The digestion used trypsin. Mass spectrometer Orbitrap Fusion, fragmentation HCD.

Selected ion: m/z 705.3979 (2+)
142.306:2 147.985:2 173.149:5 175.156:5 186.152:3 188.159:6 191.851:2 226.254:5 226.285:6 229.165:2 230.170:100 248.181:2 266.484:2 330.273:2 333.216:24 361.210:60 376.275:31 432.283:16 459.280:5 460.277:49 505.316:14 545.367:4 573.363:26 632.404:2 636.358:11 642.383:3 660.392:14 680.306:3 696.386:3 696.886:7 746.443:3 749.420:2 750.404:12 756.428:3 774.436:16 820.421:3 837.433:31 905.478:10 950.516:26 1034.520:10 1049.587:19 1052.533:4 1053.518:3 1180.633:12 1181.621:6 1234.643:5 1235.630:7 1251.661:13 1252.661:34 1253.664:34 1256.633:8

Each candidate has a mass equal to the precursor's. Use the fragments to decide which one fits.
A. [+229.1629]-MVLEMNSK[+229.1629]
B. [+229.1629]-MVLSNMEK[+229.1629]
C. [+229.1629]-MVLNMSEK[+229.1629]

B, that is, [+229.1629]-MVLSNMEK[+229.1629].

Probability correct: 0.99
Annotation:
* 230.170 = cleaved tag
* 361.210 = b1
* 460.277 = b2
* 376.275 = y1
* 837.433 = y5
* 573.363 = b3
* 950.516 = y6
* 333.216 = a1
* 1049.587 = y7
* 774.436 = b5
* 432.283 = a2
* 505.316 = y2
* 660.392 = b4
* 750.404 = y4
* 636.358 = y3
* 905.478 = b6
* 1034.520 = b7
* 696.886 = parent-NH3²⁺
* 545.367 = a3
* 756.428 = b5-H2O
* 696.386 = parent-H2O²⁺
* 746.443 = a5
* 642.383 = b4-H2O
* 632.404 = a4